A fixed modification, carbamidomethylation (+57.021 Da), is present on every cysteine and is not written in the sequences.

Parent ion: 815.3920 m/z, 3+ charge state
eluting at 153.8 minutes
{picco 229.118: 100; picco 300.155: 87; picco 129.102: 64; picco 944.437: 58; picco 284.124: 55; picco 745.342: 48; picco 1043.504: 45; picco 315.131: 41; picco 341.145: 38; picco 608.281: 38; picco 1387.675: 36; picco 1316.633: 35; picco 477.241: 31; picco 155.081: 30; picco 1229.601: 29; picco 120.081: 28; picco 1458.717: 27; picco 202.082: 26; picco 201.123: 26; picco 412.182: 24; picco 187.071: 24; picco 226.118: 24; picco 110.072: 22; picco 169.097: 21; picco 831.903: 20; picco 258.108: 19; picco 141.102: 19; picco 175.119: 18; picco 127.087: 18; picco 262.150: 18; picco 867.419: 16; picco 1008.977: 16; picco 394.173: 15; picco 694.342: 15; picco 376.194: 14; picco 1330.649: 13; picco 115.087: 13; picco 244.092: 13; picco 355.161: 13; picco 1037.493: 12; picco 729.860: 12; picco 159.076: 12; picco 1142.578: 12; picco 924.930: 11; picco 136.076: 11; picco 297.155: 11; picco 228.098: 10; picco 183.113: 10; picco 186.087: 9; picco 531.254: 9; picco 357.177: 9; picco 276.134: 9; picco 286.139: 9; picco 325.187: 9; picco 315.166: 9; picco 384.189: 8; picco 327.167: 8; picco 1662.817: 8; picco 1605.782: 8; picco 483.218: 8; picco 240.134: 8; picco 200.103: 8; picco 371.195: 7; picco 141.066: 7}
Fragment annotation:
- 110.072: imm. H
- 120.081: imm. F
- 127.087: int. GP-CO
- 141.066: int. GT-H2O
- 141.102: int. PA-CO
- 155.081: int. GP
- 159.076: int. GT
- 169.097: int. PA
- 175.119: y1
- 187.071: int. DA
- 200.103: int. QA
- 201.123: a2
- 202.082: int. NS
- 226.118: int. AGP
- 229.118: b2
- 244.092: int. DAG
- 258.108: int. DAA
- 262.150: y2
- 276.134: int. AGF
- 284.124: int. PAD
- 297.155: int. AAGP
- 300.155: b3
- 315.131: int. DAAG
- 341.145: int. GPAD
- 355.161: int. PADA
- 371.195: b4
- 376.194: y3
- 412.182: int. PADAG
- 477.241: y4
- 608.281: y5
- 694.342: y13++
- 729.860: y14++
- 745.342: y6
- 831.903: y16++
- 867.419: y17++
- 924.930: y18++
- 944.437: y8
- 1008.977: y20++
- 1037.493: y21++
- 1043.504: y9
- 1142.578: y10
- 1229.601: y11
- 1330.649: y12
- 1387.675: y13
- 1458.717: y14
- 1605.782: y15
- 1662.817: y16
Interpretation: IDAAGPADAGFAGTSVVQAHMTNSR
Probability: 0.99
Mods: none | Formula: C102H162N32O36S | Calculated monoisotopic mass: 2443.1550 Da | Precursor error: -0.3 ppm | Intensity explained: 83% | Backbone bonds with an ion: 21 of 24 | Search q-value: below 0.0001 | From protein: Hydantoinase B/oxoprolinase (L490_2794, A0ABR4RJK1) | Organism: Bordetella bronchiseptica | Precursor neutral mass: 2443.154 Da

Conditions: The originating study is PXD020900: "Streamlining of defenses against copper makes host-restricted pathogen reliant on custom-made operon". The sample derives from Bordetella bronchiseptica. The sample: material: cells; medium: Stainer-Scholte medium. Proteins were digested with trypsin. The instrument in this experiment was Q Exactive.